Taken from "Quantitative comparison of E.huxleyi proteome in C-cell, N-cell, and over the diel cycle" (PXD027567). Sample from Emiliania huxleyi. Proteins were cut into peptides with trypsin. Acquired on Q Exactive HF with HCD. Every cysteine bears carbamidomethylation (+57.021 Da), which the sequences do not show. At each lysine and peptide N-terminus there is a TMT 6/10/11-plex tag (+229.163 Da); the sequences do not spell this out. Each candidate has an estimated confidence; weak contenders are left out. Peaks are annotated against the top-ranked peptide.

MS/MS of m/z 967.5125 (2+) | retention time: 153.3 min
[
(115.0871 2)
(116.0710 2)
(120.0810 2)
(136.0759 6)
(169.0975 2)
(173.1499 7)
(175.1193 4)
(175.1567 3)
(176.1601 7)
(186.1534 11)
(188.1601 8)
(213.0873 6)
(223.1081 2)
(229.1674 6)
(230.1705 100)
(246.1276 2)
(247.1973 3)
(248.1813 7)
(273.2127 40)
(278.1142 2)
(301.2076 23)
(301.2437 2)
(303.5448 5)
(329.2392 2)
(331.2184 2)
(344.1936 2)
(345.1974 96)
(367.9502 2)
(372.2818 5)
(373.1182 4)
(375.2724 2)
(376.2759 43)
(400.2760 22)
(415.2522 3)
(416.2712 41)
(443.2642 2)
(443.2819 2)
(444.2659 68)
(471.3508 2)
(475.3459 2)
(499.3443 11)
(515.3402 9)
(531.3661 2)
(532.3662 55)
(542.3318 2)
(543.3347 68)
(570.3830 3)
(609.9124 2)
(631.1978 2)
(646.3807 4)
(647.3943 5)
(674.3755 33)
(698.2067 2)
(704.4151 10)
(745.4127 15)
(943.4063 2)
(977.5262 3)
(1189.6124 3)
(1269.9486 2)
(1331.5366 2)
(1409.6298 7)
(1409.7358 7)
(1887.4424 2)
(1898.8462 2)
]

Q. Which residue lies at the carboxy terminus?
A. K = lysine.

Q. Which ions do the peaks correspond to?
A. 169.0975 is int(AP), 213.0873 is int(PD), 230.1705 is intact tag, 345.1974 is b1, 373.1182 is int(PDC), 376.2759 is y1, 416.2712 is a2, 444.2659 is b2, 475.3459 is y2, 515.3402 is a3, 532.3662 is y3, 543.3347 is b3, 646.3807 is a4, 647.3943 is y4, 674.3755 is b4, 704.4151 is y5, 745.4127 is b5, 977.5262 is y7, 1189.6124 is y9

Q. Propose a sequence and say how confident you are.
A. DVVMAPDCIGDGVK
Confidence: confident

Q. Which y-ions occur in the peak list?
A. y1, y2, y3, y4, y5, y7 and y9.

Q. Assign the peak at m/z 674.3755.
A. The peak at m/z 674.3755 belongs to b4, i.e. the first 4 residues (DVVM), charge 1+.

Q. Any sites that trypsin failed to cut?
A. Zero missed sites.